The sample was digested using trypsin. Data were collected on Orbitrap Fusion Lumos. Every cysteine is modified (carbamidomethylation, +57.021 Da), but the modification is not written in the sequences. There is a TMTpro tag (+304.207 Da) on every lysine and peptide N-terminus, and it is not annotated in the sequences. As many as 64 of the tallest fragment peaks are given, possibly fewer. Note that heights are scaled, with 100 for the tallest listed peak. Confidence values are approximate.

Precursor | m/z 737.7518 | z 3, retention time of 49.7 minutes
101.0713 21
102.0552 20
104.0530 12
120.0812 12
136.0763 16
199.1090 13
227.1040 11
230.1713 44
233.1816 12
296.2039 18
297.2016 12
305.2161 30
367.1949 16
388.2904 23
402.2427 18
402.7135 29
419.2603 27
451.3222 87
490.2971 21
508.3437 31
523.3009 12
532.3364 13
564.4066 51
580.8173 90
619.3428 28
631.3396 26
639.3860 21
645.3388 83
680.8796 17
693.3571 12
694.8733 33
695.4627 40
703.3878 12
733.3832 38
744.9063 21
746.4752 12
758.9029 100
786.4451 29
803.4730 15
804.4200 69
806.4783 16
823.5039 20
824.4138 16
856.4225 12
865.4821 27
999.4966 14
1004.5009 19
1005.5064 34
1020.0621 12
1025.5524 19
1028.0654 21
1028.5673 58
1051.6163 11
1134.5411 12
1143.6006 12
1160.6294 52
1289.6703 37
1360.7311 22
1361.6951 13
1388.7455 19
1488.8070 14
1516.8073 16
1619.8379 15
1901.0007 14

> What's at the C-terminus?
K (lysine).

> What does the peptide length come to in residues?
13 residues in total.

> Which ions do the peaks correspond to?
y_1 451.3222, y_2 564.4066, y_4 823.5039, y_6 1051.6163, b_1 419.2603, b_4 803.4730, b_4++ 402.2427, b_6++ 523.3009, b_7 1160.6294, b_7++ 580.8173, b_8 1289.6703, b_8++ 645.3388, b_9 1388.7455, b_9++ 694.8733, b_10 1516.8073, b_10++ 758.9029, b_11++ 824.4138, y_4-NH3 806.4783, b_4-NH3 786.4451, b_6-NH3 1028.5673, b_7-NH3 1143.6006, a_10 1488.8070, immonium Q 101.0713, immonium E 102.0552, immonium M 104.0530, intact tag 305.2161

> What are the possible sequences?
1. NIRDLEDEVQMLK	high, 99%
Likely co-fragmented peptide: NAENAIEALKEYEPEMGK (4+), giving b_2 490.2971, y_2 508.3437, b_3 619.3428, y_3 639.3860, b_4 733.3832, b_5 804.4200, y_5 865.4821